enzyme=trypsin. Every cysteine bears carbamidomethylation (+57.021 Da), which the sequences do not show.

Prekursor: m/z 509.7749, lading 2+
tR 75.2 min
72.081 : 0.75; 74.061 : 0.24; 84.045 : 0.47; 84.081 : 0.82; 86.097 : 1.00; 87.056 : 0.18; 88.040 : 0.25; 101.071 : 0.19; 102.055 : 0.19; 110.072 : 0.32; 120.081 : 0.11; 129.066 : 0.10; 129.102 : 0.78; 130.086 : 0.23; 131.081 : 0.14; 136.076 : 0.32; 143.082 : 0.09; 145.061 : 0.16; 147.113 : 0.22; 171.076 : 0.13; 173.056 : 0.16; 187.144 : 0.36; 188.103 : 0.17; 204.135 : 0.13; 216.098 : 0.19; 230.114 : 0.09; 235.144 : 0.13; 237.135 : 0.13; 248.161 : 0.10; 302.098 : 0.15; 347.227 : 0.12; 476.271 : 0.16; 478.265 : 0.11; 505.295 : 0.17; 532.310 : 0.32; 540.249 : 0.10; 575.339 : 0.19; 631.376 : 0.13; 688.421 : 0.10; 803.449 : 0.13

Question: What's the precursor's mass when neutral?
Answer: Result 1017.535 Da; calc: (m/z − 1.00728) × 2.

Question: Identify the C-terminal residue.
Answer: The residue is lysine (K).

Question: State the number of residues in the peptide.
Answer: The peptide is 9 residues long.

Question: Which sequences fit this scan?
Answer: NTDLVESLK [99%]

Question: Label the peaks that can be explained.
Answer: 86.10 imm L/I, 84.08 imm K-NH3, 129.10 y1-H2O, 72.08 imm V, 84.05 imm E-H2O, 88.04 imm D, 74.06 imm T, 130.09 y1-NH3, 147.11 y1, 575.34 y5, 102.06 imm E, 216.10 b2, 87.06 a1, 188.10 a2, 476.27 y4, 803.45 y7, 347.23 y3, 688.42 y6

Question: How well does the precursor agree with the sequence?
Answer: Using the theoretical m/z of 509.7744, one obtains an error of +1.0 ppm.

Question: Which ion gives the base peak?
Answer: m/z 86.097 = imm L/I; the immonium ion of leucine or isoleucine.

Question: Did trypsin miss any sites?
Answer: No missed sites.

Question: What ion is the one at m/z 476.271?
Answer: What appears at m/z 476.271 is y4, namely the last 4 residues (ESLK), charge 1+.